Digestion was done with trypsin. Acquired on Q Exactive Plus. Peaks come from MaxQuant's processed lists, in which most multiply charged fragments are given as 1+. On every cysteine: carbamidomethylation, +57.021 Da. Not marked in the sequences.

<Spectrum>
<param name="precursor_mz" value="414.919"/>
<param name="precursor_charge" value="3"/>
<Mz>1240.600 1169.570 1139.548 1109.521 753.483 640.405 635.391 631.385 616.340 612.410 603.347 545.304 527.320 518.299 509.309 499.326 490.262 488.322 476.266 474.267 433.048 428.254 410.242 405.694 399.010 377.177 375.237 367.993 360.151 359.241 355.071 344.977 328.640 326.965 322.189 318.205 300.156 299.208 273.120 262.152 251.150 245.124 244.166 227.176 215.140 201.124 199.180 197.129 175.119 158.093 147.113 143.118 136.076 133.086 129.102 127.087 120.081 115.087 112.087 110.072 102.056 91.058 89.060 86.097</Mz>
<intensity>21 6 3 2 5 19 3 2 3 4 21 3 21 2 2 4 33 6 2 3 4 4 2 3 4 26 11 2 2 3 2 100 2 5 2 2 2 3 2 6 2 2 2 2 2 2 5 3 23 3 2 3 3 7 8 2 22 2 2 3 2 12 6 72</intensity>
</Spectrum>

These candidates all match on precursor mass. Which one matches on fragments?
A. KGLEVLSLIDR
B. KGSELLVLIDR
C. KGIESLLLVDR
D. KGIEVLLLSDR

Choice D (KGIEVLLLSDR). Per candidate, the matched b and y ions number 6 for A, 1 for B, 3 for C and 9 for D.

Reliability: 99%
Assignments: 86.097 -> Imm-L/I | 102.056 -> Imm-E | 112.087 -> Imm-R-NH3 | 158.093 -> y1-NH3 | 175.119 -> y1 | 199.180 -> LL-CO internal | 201.124 -> LS internal | 227.176 -> LL internal | 273.120 -> y2-NH3 | 299.208 -> b3 | 300.156 -> GIE internal | 360.151 -> y3-NH3 | 377.177 -> y3 | 410.242 -> b4-H2O | 428.254 -> b4 | 490.262 -> y4 | 499.326 -> a5 | 509.309 -> b5-H2O | 527.320 -> b5 | 603.347 -> y5 | 612.410 -> a6 | 640.405 -> b6 | 753.483 -> b7